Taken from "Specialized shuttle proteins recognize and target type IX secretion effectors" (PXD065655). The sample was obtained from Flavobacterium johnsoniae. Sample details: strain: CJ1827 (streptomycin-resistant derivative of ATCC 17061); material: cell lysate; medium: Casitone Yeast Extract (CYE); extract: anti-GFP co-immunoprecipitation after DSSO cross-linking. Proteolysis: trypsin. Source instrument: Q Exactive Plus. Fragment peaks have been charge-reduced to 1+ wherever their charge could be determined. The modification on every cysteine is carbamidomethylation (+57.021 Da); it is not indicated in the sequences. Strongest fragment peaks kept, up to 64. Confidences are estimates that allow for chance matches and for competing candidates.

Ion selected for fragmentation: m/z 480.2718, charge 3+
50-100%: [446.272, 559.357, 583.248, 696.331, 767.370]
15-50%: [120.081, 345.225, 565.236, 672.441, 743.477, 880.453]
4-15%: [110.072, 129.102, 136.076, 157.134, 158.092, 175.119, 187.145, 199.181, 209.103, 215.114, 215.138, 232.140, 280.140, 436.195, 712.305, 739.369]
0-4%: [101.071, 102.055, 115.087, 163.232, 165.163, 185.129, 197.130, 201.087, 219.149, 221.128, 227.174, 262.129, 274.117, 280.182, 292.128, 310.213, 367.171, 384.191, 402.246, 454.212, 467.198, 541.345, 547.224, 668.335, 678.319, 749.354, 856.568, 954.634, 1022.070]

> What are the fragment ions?
175.119 (y1), 232.140 (y2), 345.225 (y3), 446.272 (y4), 559.357 (y5), 280.182 (y5++), 672.441 (y6), 743.477 (y7), 856.568 (y8), 209.103 (b2), 280.140 (b3), 367.171 (b4), 583.248 (b6), 292.128 (b6++), 696.331 (b7), 767.370 (b8), 384.191 (b8++), 880.453 (b9), 158.092 (y1-NH3), 215.114 (y2-NH3), 541.345 (y5-H2O), 262.129 (b3-H2O), 436.195 (b5-H2O), 565.236 (b6-H2O), 678.319 (b7-H2O), 749.354 (b8-H2O), 668.335 (a7), 739.369 (a8), 157.134 (int LA-CO), 185.129 (int LA), 187.145 (int IT-CO), 197.130 (int IT-H2O), 199.181 (int II-CO), 215.138 (int IT), 227.174 (int II), 102.055 (immonium E), 110.072 (immonium H)

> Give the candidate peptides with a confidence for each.
HAASSELAIITIGR (99%)

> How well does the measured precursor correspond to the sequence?
That is an error of -0.3 ppm, since the calculated m/z is 480.2719.

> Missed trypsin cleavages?
No.

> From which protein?
Beta-glucosidase (SAMN05444388_104193, A0A1M5MJ24), residues 514 to 527.

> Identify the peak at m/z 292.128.
m/z 292.128 is due to b6++, that is, the first 6 residues (HAASSE), charge 2+.